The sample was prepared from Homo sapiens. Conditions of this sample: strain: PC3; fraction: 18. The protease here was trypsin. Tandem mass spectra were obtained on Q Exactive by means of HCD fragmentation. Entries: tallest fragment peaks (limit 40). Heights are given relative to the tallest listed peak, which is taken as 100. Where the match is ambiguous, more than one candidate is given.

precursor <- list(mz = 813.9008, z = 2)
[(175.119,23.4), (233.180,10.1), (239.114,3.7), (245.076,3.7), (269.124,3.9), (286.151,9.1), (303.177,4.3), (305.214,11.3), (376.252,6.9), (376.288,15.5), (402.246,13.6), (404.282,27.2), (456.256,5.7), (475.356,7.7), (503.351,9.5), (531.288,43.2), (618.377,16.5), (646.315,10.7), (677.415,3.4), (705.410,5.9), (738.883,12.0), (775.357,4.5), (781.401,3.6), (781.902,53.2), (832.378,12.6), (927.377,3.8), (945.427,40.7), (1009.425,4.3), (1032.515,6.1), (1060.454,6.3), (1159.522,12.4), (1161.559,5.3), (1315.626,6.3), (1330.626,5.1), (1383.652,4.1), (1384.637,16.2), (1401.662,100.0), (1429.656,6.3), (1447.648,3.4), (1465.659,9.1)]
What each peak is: 175.119 [y1]; 303.177 [y2]; 402.246 [y3]; 531.288 [y4]; 646.315 [y5]; 775.357 [y6]; 1009.425 [y8]; 404.282 [b1]; 503.351 [b2]; 618.377 [b3]; 705.410 [b4]; 286.151 [y2-NH3]; 945.427 [y8-CH4SO]; 1060.454 [y9-CH4SO]; 1159.522 [y10-CH4SO]; 1032.515 [b7-CH4SO]; 1161.559 [b8-CH4SO]; 376.288 [a1]; 475.356 [a2]; 677.415 [a4]; 781.902 [precursor-CH4SO(2+)]; 305.214 [intact tag]
Shortlist:
1. [TMTpro]-VVDSM[Oxidation]EDEVQR, probability 99%
Molecular formula: C60[13C]7H112N16[15N]2O26S | Share of listed intensity explained: 61% | Bond coverage: 10 of 10 | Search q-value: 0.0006 | Order not fixed by the main ion series: none